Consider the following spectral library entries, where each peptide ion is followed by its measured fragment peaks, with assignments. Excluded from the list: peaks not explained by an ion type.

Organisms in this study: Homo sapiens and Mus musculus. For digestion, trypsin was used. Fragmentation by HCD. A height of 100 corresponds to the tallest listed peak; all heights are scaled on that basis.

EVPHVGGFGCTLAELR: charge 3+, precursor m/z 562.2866
110.071: 7 = imm H
120.081: 33 = imm F
175.119: 16 = y1
187.144: 14 = int(TL-CO)
201.123: 47 = a2
215.139: 7 = int(TL)
229.118: 8 = b2
235.119: 30 = int(PH)
288.203: 34 = y2
334.187: 7 = int(VPH)
417.245: 24 = y3
445.222: 6 = b4-H2O
488.282: 100 = y4
544.286: 9 = b5-H2O
601.369: 44 = y5
658.330: 18 = b7-H2O
680.341: 9 = y13 2+
702.413: 25 = y6
728.868: 10 = y14 2+
823.408: 6 = b8
880.432: 8 = b9
965.423: 9 = b10-H2O
983.439: 8 = b10
1066.479: 16 = b11-H2O
1084.482: 8 = b11
1123.554: 16 = y11
1222.620: 14 = y12
How sure: 0.99

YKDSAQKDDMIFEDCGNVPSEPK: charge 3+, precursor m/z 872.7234
120.081: 30 = imm F
129.102: 72 = y1-H2O
136.075: 22 = imm Y
147.113: 9 = y1
226.155: 7 = y2-H2O
244.165: 49 = y2
249.123: 8 = int(FE-CO)
277.118: 9 = int(FE)
292.165: 15 = b2
314.134: 8 = int(PSE)
407.195: 8 = b3
526.237: 9 = b9 2+
557.292: 100 = y5
591.758: 22 = b10 2+
648.301: 20 = b11 2+
656.366: 11 = y6
693.318: 12 = b6
721.834: 9 = b12 2+
770.406: 8 = y7
786.355: 7 = b13 2+
827.426: 24 = y8
843.868: 7 = b14 2+
930.434: 28 = y9
980.908: 8 = b17 2+
1045.461: 49 = y10
1051.469: 9 = b9
1163.007: 11 = y21 2+
1174.503: 45 = y11
1182.508: 28 = b10
1295.592: 31 = b11
1321.570: 54 = y12
How sure: 0.99

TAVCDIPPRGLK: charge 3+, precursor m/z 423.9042
129.102: 18 = y1-H2O
130.086: 10 = y1-NH3
143.117: 30 = int(AV-CO)
145.097: 62 = a2
147.113: 20 = y1
171.113: 19 = int(AV)
173.092: 31 = b2
175.089: 7 = int(VC-CO)
203.084: 7 = int(VC)
318.111: 30 = int(VCD)
334.216: 32 = y6 2+
389.148: 6 = int(AVCD)
390.757: 7 = y7 2+
499.776: 10 = y9 2+
549.313: 5 = y10 2+
570.376: 15 = y5
650.402: 4 = y6-NH3
667.424: 100 = y6
780.510: 12 = y7
895.531: 9 = y8
998.543: 18 = y9
How sure: 0.99

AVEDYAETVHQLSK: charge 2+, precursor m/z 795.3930
110.071: 21 = imm H
129.102: 28 = y1-H2O
136.075: 34 = imm Y
143.118: 100 = a2
147.113: 28 = y1
171.113: 67 = b2
234.146: 21 = y2
415.184: 16 = b4
475.291: 27 = y4
612.345: 42 = y5
701.329: 15 = y12-H2O 2+
710.331: 19 = y12 2+
812.475: 35 = y7
941.509: 42 = y8
1012.540: 73 = y9
1175.593: 24 = y10
1290.628: 34 = y11
1419.674: 30 = y12
How sure: 0.99